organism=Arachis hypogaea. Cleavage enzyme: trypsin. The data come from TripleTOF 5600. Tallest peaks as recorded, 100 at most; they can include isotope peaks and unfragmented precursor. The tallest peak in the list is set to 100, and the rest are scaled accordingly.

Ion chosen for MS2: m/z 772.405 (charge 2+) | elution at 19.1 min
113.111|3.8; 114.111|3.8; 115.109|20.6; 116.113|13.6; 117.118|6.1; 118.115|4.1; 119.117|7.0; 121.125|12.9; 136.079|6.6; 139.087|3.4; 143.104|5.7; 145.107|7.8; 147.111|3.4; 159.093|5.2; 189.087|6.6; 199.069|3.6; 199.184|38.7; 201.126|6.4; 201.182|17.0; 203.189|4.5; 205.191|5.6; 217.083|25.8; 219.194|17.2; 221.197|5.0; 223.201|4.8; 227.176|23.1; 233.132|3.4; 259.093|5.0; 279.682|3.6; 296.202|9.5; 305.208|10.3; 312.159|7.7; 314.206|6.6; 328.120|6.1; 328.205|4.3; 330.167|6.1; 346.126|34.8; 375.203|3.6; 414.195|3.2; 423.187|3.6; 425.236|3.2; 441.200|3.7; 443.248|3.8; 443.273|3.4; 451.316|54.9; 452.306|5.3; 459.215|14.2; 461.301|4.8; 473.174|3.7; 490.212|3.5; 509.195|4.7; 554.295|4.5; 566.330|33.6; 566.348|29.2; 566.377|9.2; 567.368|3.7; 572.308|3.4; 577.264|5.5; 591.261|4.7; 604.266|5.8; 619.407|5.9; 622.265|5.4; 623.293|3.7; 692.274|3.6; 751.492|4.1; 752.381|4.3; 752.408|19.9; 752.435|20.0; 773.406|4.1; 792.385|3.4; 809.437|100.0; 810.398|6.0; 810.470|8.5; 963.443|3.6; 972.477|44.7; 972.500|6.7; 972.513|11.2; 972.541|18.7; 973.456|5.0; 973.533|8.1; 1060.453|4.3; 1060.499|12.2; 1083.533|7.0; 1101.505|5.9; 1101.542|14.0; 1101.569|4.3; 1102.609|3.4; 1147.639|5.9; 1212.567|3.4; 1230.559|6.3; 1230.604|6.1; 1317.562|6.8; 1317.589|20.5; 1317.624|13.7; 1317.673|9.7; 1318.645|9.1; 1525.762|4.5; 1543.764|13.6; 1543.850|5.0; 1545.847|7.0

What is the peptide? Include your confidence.
ILSEEYGWDK(+304.21) (prob. 99%)

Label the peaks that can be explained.
reporter 113.11
reporter 114.11
reporter 115.11
reporter 116.11
reporter 117.12
reporter 118.12
reporter 119.12
immonium W 159.09
a2+ 199.18
b2+ 227.18
b3-H2O+ 296.20
b3+ 314.21
int(LSE) 330.17
int(SEE) 346.13
b4-H2O+ 425.24
b4+ 443.25
y1+ 451.32
b5-H2O+ 554.30
y2+ 566.35
y3+ 752.44
b7+ 792.39
y4+ 809.44
y5+ 972.51
y6-H2O+ 1083.53
y6+ 1101.54
y7-H2O+ 1212.57
y7+ 1230.60
y8+ 1317.62

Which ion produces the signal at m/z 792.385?
m/z 792.385 corresponds to b7+, i.e. the first 7 residues (ILSEEYG), charge 1+.

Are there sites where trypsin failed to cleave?
None present.

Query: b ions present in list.
b2, b3, b4 and b7.